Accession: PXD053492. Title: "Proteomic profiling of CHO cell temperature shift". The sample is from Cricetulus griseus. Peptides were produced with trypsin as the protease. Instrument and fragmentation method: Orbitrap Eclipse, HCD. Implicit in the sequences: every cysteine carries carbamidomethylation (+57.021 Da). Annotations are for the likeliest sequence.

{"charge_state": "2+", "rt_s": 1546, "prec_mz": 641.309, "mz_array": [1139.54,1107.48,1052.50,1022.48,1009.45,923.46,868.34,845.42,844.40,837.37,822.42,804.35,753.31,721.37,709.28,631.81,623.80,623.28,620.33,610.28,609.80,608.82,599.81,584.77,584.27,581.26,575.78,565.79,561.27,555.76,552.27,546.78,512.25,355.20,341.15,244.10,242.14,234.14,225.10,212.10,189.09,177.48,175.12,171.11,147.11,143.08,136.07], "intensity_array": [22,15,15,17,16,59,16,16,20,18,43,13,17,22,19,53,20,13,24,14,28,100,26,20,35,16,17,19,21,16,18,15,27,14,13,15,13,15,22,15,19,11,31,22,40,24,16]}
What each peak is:
- 143.08: b2
- 147.11: y1
- 212.10: b3-H2O
- 234.14: y2
- 341.15: b4-H2O
- 561.27: y11-H2O(2+)
- 620.33: y6
- 721.37: y7
- 822.42: y8
- 923.46: y9
- 1052.50: y10
- 1139.54: y11
Putative IDs:
  AASETTTSEGLSK (0.99)
Formula: C51H88N14O24; Calculated monoisotopic mass: 1280.6096 Da; Share of listed intensity explained: 29%; Bonds covered: 8 of 12; Measured neutral mass: 1280.603 Da; Stretches of unproven order: S8-L11